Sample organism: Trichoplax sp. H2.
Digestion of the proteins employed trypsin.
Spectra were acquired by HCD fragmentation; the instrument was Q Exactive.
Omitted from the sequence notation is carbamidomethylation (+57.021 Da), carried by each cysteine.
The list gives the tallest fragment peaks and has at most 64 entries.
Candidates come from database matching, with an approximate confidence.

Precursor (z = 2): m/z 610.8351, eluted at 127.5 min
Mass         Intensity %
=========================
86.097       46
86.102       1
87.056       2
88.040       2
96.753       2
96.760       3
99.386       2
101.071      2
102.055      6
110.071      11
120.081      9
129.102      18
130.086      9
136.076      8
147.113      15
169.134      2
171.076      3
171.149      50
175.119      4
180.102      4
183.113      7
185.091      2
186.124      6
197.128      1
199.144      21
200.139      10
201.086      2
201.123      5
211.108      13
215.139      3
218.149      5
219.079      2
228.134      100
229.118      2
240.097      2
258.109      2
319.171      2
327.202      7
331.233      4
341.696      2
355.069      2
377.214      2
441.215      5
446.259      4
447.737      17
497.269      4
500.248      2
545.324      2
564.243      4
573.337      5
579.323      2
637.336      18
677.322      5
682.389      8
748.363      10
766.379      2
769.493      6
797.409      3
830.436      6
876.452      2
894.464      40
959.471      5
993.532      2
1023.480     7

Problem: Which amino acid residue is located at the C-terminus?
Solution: Residue: lysine (K).

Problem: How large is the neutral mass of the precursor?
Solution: 1219.656 Da, which is the difference m/z − 1.00728 multiplied by 2.

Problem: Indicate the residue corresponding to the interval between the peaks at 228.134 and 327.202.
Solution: The two peaks differ by 99.068; this matches valine (V), residue mass 99.068.

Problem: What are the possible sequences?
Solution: LNVPDHVDLAK
Certainty: 99%
Close rivals: none

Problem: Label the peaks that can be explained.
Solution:
- 228.13: b2
- 86.10: imm L/I
- 894.46: y8
- 129.10: y1-H2O
- 447.74: y8++
- 147.11: y1
- 211.11: b2-NH3
- 110.07: imm H
- 200.14: a2
- 130.09: y1-NH3
- 682.39: y6
- 327.20: b3
- 677.32: int PDHVDL
- 201.12: y2-NH3
- 218.15: y2
- 446.26: y4
- 331.23: y3
- 497.27: y9++
- 564.24: int PDHVD
- 797.41: y7
- 229.12: int DL
- 876.45: y8-H2O
- 169.13: int VP-CO
- 341.70: y6++
- 993.53: y9
- 545.32: y5
- 88.04: imm D
- 87.06: imm N
- 197.13: int VP
Probably co-isolated: VVEGAEPVM(+15.99)FK, 2+, precursor 611.31. Ions: b2 199.14, y3 441.22, y5 637.34, y6 766.38, y9 1023.48